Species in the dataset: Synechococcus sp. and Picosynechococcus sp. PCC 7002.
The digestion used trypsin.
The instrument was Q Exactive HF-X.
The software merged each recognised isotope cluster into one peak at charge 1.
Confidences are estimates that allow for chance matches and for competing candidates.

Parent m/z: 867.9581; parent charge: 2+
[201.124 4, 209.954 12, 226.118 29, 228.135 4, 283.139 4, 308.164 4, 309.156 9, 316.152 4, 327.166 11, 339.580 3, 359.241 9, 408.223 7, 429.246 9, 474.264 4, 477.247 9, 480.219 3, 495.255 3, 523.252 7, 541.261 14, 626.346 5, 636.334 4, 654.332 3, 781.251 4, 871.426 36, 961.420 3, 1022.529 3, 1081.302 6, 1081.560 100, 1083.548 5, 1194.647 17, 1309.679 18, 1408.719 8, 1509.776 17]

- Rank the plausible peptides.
  * PQTVDLPIPANDDAIR | 0.99

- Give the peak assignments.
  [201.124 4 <internal TV>, 209.954 12 <?>, 226.118 29 <b(2)>, 228.135 4 <?>, 283.139 4 <internal PAN>, 308.164 4 <?>, 309.156 9 <b(3)-H2O>, 316.152 4 <internal TVD>, 327.166 11 <b(3)>, 339.580 3 <?>, 359.241 9 <y(3)>, 408.223 7 <b(4)-H2O>, 429.246 9 <?>, 474.264 4 <y(4)>, 477.247 9 <?>, 480.219 3 <?>, 495.255 3 <?>, 523.252 7 <b(5)-H2O>, 541.261 14 <b(5)>, 626.346 5 <?>, 636.334 4 <b(6)-H2O>, 654.332 3 <?>, 781.251 4 <?>, 871.426 36 <y(8)>, 961.420 3 <?>, 1022.529 3 <?>, 1081.302 6 <?>, 1081.560 100 <y(10)>, 1083.548 5 <?>, 1194.647 17 <y(11)>, 1309.679 18 <y(12)>, 1408.719 8 <?>, 1509.776 17 <y(14)>]

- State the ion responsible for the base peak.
  m/z 1081.560 corresponds to y(10), i.e. the last 10 residues (PIPANDDAIR), charge 1+.